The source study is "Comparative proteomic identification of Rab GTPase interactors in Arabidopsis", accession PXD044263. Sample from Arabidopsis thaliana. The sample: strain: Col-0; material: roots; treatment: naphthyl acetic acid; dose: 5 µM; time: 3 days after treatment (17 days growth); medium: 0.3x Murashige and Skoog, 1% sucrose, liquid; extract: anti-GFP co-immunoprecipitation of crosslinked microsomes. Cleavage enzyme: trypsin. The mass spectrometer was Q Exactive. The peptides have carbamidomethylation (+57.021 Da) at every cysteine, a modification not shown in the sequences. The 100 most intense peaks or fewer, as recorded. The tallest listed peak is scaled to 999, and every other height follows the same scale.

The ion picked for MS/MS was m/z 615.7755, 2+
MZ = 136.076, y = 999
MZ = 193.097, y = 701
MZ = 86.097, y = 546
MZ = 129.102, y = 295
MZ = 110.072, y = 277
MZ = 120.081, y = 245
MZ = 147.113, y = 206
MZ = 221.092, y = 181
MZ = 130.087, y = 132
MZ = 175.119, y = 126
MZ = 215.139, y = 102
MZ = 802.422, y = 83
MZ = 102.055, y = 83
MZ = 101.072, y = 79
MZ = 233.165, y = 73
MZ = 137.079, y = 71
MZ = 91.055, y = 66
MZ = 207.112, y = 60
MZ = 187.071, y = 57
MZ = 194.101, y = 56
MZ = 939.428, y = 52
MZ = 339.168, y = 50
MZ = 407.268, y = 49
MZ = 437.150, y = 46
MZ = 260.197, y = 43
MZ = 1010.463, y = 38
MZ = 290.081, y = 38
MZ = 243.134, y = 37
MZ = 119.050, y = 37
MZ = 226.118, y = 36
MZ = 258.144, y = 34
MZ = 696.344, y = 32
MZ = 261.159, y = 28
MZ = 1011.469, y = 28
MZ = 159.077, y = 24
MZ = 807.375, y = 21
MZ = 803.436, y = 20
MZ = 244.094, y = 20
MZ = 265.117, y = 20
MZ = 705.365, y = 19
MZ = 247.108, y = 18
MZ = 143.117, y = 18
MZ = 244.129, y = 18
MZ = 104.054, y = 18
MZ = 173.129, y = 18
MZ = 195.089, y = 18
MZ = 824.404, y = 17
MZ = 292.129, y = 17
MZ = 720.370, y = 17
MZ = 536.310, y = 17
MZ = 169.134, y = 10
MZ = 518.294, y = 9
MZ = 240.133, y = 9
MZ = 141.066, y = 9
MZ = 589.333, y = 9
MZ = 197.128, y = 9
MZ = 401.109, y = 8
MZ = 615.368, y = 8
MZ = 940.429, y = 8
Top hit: GYADQCEFLK
Confidence: very high, 99%
Elemental formula: C54H79N13O18S | Monoisotopic mass: 1229.5387 Da | Precursor error: -1.8 ppm | Bond coverage: 8 of 9 | Observed mass: 1229.536 Da
Ions assigned: 136.076 [imm. Y]; 193.097 [a2]; 86.097 [imm. L/I]; 129.102 [y1-18]; 120.081 [imm. F]; 147.113 [y1]; 221.092 [b2]; 130.087 [y1-17]; 102.055 [imm. E]; 101.072 [imm. Q]; 233.165 [FL-28 internal]; 137.079 [imm. Y iso1]; 187.071 [AD internal]; 194.101 [a2 iso1]; 939.428 [y7]; 407.268 [y3]; 437.150 [CEF internal]; 260.197 [y2]; 1010.463 [y8]; 290.081 [CE internal]; 696.344 [y5]; 261.159 [FL internal]; 1011.469 [y8 iso1]; 159.077 [AD-28 internal]; 807.375 [y6-17]; 244.094 [DQ internal]; 824.404 [y6]; 292.129 [b3]; 536.310 [y4]; 518.294 [y4-18]; 940.429 [y7 iso1]